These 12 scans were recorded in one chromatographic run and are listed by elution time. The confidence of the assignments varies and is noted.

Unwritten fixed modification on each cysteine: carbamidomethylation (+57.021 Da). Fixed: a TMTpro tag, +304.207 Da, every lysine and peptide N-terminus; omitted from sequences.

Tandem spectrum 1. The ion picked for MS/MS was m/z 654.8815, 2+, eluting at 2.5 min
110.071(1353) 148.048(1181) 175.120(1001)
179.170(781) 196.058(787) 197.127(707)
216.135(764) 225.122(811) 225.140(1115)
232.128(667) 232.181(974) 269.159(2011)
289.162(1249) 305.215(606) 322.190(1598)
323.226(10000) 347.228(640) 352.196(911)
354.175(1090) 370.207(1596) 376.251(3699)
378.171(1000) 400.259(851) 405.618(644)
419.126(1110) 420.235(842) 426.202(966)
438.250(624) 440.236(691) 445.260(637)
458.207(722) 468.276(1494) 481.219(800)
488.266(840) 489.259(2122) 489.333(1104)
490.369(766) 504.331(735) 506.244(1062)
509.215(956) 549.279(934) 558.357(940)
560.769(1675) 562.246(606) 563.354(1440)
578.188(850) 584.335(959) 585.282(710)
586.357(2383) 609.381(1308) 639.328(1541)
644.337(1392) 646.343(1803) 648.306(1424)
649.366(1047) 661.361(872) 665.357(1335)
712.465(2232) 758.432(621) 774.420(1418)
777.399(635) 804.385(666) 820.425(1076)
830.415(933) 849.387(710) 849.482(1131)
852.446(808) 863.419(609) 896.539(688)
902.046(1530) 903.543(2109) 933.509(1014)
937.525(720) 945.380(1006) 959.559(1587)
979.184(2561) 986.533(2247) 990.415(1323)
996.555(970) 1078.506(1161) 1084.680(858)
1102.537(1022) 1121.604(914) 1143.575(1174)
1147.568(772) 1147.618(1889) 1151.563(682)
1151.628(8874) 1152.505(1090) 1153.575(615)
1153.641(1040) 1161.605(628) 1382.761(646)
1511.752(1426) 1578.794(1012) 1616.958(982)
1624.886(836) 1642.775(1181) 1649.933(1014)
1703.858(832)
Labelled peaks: no assignments
Shortlist: no peptide assigned

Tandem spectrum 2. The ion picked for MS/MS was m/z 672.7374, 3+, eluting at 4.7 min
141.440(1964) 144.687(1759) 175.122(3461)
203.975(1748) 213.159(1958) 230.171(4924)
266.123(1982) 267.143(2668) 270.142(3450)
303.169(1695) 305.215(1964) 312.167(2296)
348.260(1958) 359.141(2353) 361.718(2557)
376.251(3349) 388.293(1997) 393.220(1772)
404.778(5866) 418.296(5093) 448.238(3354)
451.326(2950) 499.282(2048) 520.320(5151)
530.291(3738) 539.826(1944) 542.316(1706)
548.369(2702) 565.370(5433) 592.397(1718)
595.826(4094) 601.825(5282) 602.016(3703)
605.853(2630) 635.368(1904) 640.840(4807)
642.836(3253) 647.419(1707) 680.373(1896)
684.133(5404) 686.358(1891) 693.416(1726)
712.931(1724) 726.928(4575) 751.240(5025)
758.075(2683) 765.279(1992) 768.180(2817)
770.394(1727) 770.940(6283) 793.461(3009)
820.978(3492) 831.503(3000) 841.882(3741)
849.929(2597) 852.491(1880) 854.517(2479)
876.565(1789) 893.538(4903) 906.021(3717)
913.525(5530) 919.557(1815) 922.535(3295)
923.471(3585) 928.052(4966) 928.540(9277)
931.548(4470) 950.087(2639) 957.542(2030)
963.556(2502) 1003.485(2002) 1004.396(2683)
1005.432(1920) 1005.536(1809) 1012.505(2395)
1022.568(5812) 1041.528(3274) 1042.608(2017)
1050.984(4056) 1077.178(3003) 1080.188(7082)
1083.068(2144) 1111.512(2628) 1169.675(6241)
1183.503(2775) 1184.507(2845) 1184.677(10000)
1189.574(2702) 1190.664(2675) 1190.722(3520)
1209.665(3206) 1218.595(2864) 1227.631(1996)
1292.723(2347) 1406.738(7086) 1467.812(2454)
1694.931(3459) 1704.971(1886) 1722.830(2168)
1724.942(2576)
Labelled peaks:
305.215 → tag ion
348.260 → a1
376.251 → b1
404.778 → b2²⁺
451.326 → y1
565.370 → y2
595.826 → y7-H2O²⁺
605.853 → b5²⁺
693.416 → y3
820.978 → y8²⁺
893.538 → y5
1005.536 → y6-NH3
1022.568 → y6
1190.664 → y7-H2O
Shortlist:
1. AKWESLQNK (prob. 85%)

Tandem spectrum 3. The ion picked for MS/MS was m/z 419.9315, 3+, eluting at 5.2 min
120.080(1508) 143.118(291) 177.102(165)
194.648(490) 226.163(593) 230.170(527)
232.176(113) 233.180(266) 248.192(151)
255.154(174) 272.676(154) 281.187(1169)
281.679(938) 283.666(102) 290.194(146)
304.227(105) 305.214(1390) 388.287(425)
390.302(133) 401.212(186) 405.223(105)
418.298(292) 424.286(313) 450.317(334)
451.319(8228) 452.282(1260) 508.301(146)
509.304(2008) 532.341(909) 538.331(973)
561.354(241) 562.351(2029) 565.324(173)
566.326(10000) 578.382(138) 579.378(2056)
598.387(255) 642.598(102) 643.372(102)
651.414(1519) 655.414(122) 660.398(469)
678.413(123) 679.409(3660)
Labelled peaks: no assignments
Shortlist: not identified

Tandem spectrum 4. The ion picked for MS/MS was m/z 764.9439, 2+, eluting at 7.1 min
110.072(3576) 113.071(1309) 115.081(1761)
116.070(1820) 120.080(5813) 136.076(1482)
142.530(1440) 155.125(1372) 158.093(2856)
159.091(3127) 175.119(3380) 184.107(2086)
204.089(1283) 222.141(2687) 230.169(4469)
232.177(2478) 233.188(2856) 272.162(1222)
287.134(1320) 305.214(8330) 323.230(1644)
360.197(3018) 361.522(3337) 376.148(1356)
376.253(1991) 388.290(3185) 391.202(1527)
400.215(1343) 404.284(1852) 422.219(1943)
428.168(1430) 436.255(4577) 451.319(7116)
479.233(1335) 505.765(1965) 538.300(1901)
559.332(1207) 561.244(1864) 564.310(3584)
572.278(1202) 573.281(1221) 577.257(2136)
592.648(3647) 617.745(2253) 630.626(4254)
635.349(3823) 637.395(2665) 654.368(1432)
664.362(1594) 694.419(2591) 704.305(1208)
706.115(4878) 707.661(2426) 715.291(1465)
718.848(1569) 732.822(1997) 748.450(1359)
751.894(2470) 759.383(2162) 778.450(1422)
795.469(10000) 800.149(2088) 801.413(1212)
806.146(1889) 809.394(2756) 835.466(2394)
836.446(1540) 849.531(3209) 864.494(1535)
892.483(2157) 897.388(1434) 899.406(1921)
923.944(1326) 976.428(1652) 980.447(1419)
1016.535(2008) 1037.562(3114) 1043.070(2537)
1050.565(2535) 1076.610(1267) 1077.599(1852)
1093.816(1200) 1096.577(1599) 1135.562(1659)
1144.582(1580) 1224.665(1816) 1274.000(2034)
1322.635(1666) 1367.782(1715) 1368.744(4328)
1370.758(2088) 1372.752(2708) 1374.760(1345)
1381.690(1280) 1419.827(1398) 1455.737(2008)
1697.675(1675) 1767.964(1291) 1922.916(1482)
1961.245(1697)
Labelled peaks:
159.091 → imm W
305.214 → tag ion
404.284 → b1
451.319 → y1
564.310 → b2
637.395 → y2
694.419 → y3
835.466 → b5
864.494 → a6
892.483 → b6
Shortlist:
1. VCGTLGWK (prob. 60%)

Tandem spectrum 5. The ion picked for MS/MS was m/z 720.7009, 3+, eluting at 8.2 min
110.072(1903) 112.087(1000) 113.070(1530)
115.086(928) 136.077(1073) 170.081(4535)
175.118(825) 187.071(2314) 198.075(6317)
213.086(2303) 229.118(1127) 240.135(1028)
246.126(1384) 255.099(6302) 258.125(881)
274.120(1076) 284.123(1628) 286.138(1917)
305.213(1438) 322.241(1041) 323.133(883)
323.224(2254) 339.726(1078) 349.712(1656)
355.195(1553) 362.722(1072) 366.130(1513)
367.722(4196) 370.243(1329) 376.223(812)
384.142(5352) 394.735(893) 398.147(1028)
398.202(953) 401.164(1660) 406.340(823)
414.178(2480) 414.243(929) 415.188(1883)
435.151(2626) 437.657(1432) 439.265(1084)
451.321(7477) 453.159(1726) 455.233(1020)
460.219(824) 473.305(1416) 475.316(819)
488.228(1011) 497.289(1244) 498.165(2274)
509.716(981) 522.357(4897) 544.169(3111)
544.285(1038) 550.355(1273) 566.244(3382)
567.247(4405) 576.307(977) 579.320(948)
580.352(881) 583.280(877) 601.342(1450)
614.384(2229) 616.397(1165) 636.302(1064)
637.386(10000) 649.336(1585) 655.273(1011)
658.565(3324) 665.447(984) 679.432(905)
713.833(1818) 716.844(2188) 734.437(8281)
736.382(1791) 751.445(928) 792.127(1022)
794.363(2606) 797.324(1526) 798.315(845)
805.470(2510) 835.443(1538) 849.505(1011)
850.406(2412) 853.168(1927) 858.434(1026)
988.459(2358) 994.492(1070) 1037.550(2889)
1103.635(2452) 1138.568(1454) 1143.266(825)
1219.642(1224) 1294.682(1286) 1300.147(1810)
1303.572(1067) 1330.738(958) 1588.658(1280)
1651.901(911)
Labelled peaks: no assignments
Shortlist: unassigned

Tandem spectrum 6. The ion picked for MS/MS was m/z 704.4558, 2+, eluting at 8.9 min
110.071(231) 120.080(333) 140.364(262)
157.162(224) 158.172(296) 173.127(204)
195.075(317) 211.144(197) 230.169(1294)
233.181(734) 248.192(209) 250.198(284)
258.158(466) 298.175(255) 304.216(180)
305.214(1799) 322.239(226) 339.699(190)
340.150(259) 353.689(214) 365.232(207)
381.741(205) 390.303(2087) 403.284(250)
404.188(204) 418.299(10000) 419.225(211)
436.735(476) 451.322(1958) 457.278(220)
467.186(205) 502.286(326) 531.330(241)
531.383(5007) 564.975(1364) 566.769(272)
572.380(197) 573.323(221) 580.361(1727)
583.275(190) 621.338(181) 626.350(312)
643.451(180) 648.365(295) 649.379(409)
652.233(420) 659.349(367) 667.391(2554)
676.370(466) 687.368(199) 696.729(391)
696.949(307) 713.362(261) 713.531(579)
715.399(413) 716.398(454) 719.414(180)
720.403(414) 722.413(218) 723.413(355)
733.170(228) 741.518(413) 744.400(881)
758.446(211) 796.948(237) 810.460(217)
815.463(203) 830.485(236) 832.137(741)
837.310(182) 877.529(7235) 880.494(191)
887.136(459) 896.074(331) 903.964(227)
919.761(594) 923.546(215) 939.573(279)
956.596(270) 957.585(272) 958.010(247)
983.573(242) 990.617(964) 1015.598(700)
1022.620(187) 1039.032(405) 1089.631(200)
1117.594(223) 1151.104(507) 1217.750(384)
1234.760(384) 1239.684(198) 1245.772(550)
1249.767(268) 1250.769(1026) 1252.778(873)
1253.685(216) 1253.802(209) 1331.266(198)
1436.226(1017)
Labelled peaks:
211.144 → int. LP
298.175 → int. LPS
305.214 → tag ion
390.303 → a1
418.299 → b1
451.322 → y1
531.383 → b2
580.361 → y2
649.379 → y3-H2O
667.391 → y3
741.518 → b4
877.529 → y5
939.573 → b6-H2O
957.585 → b6
990.617 → y6
Shortlist:
1. ILLPSEK (prob. 25%)

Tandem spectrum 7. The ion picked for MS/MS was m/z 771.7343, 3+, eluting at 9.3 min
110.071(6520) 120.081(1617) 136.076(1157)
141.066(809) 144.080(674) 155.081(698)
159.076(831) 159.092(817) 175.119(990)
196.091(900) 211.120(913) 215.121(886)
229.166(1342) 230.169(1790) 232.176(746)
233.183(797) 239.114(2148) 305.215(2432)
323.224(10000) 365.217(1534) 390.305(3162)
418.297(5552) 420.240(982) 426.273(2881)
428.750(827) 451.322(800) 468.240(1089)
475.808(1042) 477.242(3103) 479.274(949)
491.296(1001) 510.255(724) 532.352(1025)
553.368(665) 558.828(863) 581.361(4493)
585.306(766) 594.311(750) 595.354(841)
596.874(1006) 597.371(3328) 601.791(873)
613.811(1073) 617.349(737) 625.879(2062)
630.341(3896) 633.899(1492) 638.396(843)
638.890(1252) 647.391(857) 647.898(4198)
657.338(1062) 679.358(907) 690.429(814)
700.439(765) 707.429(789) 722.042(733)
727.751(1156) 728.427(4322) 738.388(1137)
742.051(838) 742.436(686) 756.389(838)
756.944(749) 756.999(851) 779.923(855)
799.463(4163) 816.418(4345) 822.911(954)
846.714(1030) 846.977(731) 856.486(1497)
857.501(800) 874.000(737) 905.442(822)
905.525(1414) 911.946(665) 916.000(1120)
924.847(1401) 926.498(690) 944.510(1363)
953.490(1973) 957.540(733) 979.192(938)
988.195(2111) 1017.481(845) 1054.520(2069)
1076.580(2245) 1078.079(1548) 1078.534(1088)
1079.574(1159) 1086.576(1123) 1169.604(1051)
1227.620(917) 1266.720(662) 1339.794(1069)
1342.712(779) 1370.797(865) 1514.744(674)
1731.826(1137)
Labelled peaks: no assignments
Shortlist: no reliable match

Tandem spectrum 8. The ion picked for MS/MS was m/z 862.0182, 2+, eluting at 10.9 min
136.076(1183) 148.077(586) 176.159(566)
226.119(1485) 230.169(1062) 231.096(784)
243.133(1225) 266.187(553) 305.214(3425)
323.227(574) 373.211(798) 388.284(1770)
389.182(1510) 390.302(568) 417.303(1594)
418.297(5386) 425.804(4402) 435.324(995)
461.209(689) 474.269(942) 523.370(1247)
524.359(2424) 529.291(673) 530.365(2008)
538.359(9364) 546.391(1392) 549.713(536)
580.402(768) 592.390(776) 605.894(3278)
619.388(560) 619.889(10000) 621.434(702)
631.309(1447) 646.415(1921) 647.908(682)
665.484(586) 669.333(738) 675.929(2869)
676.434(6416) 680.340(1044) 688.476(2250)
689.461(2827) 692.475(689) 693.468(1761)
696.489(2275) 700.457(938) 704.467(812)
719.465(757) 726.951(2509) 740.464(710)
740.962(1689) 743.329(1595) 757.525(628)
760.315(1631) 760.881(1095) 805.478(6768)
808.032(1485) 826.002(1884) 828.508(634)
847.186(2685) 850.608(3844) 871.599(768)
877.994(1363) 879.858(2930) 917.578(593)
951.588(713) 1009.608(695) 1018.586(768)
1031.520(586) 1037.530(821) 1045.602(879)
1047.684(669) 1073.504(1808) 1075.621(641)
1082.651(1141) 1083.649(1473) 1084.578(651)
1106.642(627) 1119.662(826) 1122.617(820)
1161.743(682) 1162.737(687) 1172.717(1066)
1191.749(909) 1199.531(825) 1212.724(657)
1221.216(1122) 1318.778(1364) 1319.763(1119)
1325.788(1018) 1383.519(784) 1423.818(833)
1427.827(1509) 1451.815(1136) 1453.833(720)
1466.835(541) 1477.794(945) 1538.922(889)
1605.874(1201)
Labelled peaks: no assignments
Shortlist: none found

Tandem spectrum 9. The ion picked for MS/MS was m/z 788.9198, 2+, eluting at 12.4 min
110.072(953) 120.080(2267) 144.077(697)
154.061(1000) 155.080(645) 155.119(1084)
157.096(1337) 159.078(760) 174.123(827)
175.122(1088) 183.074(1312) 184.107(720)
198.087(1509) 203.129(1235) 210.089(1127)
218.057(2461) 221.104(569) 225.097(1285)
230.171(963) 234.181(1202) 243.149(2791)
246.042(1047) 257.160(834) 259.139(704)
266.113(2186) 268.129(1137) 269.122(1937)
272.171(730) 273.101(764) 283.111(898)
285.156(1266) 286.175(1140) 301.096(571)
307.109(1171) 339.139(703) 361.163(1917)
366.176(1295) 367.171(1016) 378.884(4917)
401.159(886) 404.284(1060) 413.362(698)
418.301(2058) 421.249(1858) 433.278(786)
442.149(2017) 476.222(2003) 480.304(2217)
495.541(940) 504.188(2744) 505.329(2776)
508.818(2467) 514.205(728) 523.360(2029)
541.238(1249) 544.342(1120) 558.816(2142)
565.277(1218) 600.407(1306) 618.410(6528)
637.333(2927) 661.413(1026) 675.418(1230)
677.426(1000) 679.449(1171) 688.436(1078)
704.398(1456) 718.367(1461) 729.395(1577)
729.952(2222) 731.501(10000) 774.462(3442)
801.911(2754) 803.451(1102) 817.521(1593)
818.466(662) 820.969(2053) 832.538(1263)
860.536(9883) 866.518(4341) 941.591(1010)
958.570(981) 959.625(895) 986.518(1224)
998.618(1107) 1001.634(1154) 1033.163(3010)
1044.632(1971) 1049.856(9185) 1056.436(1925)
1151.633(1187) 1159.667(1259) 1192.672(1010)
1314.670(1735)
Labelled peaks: no assignments
Shortlist: none found

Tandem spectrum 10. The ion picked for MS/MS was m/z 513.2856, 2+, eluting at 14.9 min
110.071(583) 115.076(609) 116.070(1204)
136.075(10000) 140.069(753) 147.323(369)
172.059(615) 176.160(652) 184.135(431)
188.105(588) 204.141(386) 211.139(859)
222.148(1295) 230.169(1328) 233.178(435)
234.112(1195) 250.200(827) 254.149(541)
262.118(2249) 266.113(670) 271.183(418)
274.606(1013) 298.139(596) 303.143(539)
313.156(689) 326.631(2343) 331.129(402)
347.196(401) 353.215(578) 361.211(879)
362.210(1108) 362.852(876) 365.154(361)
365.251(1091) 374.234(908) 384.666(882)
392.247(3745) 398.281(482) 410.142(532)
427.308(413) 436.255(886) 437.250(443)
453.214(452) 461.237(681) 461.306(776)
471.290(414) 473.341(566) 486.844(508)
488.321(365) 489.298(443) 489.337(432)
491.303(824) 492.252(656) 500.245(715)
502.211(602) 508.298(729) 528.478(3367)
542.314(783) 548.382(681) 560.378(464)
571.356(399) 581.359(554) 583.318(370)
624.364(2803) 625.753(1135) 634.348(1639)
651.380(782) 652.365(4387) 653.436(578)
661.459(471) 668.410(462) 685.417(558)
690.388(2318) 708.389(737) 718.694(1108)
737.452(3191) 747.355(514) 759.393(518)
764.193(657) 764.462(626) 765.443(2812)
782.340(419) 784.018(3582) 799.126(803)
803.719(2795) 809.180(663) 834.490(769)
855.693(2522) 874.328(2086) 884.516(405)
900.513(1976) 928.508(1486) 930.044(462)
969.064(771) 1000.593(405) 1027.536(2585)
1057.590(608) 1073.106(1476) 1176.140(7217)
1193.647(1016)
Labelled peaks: no assignments
Shortlist: unassigned

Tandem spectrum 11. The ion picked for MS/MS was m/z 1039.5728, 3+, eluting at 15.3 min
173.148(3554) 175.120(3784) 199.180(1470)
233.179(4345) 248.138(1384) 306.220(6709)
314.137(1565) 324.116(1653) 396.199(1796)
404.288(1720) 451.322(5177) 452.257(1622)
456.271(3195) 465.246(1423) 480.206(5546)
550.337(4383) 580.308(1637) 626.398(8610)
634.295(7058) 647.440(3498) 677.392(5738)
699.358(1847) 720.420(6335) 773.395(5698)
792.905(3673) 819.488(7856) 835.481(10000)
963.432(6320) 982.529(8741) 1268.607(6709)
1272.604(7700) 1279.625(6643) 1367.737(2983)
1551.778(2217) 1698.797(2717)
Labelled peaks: no assignments
Shortlist: no peptide assigned

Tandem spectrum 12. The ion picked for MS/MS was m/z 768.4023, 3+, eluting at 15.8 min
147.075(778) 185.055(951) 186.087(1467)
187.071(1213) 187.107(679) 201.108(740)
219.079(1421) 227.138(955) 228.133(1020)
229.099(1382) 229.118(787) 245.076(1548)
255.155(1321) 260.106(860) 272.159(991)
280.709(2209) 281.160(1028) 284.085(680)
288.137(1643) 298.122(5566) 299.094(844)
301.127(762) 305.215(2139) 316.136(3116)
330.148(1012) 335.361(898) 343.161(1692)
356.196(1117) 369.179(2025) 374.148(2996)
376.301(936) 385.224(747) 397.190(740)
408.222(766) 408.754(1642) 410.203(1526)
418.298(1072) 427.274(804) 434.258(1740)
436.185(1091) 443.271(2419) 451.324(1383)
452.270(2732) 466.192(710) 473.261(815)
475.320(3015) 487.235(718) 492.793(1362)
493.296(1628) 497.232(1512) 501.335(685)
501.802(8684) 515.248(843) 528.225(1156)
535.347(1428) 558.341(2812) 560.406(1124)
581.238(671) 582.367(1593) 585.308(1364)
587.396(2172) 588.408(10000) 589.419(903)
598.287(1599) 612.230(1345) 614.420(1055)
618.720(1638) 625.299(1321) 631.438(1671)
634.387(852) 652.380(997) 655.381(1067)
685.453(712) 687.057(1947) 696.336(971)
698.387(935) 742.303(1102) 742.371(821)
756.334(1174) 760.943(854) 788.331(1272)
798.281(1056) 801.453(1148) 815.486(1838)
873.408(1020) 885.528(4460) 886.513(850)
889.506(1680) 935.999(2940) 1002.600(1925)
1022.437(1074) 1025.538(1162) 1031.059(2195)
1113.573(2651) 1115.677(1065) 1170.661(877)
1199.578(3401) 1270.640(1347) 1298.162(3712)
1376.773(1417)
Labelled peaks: no assignments
Shortlist: none found

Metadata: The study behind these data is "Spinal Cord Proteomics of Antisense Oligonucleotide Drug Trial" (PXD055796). organism=Homo sapiens. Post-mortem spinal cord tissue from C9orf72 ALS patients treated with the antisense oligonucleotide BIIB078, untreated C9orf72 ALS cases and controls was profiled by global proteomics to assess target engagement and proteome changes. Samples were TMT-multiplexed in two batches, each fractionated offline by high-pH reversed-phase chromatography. The sample: run type: fraction series; material: spinal cord tissue; extract: high-pH reversed-phase peptide fraction; fraction: 25. enzyme=trypsin. Acquired on Orbitrap Astral with HCD.